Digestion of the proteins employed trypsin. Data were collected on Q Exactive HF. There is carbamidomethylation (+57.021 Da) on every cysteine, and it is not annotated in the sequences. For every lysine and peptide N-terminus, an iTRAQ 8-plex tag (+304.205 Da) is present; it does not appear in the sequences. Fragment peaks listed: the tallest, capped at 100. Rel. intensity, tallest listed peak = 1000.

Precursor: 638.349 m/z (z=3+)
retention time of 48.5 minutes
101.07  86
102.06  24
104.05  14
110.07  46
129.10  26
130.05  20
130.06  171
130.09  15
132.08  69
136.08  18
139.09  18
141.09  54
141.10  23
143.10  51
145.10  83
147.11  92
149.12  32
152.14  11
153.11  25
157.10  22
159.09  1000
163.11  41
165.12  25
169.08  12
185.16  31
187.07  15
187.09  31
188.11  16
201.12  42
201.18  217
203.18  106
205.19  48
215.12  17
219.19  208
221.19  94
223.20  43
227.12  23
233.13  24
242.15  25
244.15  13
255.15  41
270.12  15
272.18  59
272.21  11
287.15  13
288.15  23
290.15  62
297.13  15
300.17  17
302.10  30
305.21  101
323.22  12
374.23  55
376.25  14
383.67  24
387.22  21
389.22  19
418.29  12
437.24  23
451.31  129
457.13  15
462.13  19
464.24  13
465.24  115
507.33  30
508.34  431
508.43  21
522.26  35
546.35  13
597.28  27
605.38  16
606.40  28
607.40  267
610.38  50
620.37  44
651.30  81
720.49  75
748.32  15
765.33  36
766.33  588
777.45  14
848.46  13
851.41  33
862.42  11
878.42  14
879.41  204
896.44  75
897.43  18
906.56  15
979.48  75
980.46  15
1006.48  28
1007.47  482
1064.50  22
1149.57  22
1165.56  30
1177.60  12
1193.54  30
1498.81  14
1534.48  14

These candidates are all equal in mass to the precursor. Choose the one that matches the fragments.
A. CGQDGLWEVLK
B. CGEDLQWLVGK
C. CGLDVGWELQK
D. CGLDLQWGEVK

The answer is CGEDLQWLVGK, option B.

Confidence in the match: 99%
Assigned peaks: 159.09 -> immonium W, 766.33 -> b4, 1007.47 -> b6, 508.34 -> y2, 607.40 -> y3, 879.41 -> b5, 451.31 -> y1, 465.24 -> b1, 305.21 -> tag ion, 101.07 -> immonium Q, 651.30 -> b3, 720.49 -> y4, 979.48 -> a6, 522.26 -> b2, 851.41 -> a5, 302.10 -> internal GED, 1193.54 -> b7, 129.10 -> internal VG-28, 102.06 -> immonium E, 437.24 -> a1, 157.10 -> internal VG, 748.32 -> b4-18, 187.07 -> internal GE, 906.56 -> y5